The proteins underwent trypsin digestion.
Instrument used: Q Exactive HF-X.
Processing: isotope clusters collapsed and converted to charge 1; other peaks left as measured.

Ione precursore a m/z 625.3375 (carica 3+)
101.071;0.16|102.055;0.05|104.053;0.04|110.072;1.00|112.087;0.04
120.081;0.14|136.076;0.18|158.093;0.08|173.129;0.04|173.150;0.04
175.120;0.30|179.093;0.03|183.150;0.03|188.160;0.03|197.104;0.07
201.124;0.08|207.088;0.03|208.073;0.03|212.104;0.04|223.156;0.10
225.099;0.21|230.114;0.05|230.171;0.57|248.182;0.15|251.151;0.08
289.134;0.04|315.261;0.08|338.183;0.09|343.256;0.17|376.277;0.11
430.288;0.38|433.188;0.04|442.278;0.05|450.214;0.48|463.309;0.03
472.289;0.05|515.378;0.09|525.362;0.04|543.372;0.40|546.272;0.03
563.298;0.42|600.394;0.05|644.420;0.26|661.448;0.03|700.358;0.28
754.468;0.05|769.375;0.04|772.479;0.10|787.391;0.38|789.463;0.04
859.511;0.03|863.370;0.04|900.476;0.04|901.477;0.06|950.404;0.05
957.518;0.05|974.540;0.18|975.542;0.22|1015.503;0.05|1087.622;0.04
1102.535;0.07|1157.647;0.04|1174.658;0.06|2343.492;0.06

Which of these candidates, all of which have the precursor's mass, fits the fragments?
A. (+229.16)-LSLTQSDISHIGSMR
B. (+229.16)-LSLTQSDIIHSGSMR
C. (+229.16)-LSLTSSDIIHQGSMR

(+229.16)-LSLTQSDISHIGSMR, option A. b and y ions matched: 17 for A, 14 for B and 6 for C.

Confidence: 99%
Annotation: 101.071 = immonium Q, 104.053 = immonium M, 110.072 = immonium H, 112.087 = immonium R-NH3, 158.093 = y1-NH3, 173.129 = int SL-CO, 175.120 = y1, 197.104 = int SH-CO, 201.124 = int SL, 207.088 = int SH-H2O, 212.104 = int TQ-H2O, 223.156 = int HI-CO, 225.099 = int SH, 230.114 = int TQ, 230.171 = cleaved tag, 251.151 = int HI, 289.134 = y2-NH3, 315.261 = a1, 338.183 = int ISH, 343.256 = b1, 430.288 = b2, 433.188 = y4-NH3, 450.214 = y4, 515.378 = a3, 525.362 = b3-H2O, 543.372 = b3, 546.272 = y5-NH3, 563.298 = y5, 644.420 = b4, 700.358 = y6, 754.468 = b5-H2O, 769.375 = y7-H2O, 772.479 = b5, 787.391 = y7, 859.511 = b6, 900.476 = y8, 957.518 = b7-NH3, 974.540 = b7, 1015.503 = y9, 1087.622 = b8, 1102.535 = y10, 1174.658 = b9